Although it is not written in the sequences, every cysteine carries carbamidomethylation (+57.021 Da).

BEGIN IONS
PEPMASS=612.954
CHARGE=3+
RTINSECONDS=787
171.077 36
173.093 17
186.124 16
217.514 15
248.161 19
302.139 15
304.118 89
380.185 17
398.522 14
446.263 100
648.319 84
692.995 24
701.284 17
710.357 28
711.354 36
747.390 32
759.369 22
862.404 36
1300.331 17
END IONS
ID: KGKGDSADTDDVSDPTTK [strong]
Modified residues: none
Theoretical neutral mass: 1835.8385 Da
Intensity explained: 52%
Source protein: Carboxypeptidase D (CPD, E1BLR9)
Organism: Bos taurus
Observed mass: 1835.840 Da
Peak annotations:
- y4+, 446.26
- y6+, 648.32
- y8+, 862.40
- y7+, 747.39
- b8+, 759.37
- y2+, 248.16
- b8++, 380.19
- b2+, 186.12

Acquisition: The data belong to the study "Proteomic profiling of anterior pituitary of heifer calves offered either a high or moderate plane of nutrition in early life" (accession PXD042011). The material is from Bos taurus. Sample details: material: anterior pituitary; time: 21 weeks of age. Protease used: trypsin. Data were collected with HCD fragmentation on Q Exactive HF.